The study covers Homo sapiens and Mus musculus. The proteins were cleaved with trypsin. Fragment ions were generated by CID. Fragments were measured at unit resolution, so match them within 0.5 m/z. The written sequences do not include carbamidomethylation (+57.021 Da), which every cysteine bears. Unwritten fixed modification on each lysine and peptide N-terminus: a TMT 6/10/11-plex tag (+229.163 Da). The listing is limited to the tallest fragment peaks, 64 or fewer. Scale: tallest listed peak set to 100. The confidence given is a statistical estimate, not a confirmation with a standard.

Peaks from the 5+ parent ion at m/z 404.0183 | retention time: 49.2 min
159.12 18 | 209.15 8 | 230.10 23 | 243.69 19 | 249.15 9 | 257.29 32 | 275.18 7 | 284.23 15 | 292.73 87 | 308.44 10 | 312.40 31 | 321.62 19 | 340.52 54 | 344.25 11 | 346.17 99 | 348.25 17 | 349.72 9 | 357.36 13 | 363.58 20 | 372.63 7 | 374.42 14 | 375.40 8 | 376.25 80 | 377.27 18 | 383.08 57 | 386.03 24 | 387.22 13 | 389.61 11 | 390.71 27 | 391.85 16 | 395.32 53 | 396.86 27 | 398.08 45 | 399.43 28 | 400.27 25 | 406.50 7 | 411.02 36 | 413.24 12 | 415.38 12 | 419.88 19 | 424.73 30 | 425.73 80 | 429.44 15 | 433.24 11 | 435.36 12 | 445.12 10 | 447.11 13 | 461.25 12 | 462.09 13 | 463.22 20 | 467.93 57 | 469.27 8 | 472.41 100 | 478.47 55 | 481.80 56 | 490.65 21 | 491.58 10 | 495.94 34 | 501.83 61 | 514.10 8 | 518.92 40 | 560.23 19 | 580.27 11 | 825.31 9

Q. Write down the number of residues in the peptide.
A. Number of residues: 12.

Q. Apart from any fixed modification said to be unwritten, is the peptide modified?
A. No.

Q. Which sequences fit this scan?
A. FHTEVHWHEAHK - very strong, 99%

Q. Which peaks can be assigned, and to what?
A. 376.25: y1 +K | 292.73: y3++ +AH | 357.36: y4++ +E | 425.73: y5++ +H | 518.92: y6++ +W | 467.93: y9+++ +EVH | 514.10: b2 +FH | 308.44: b3++ +T | 372.63: b4++ +E | 490.65: b6++ +VH | 478.47: b9+++ +WHE | 159.12: immonium W

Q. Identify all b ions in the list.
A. b2, b3, b4, b6 and b9.

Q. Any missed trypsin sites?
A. Missed cleavages: none.

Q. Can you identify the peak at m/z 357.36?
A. The peak at m/z 357.36 is the ion y4++, which here means the last 4 residues (EAHK), charge 2+.

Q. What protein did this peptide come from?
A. Alpha-mannosidase 2C1 (MAN2C1, Q9NTJ4, Homo sapiens), residues 798 to 809; it is shared, with other genes numbering 1.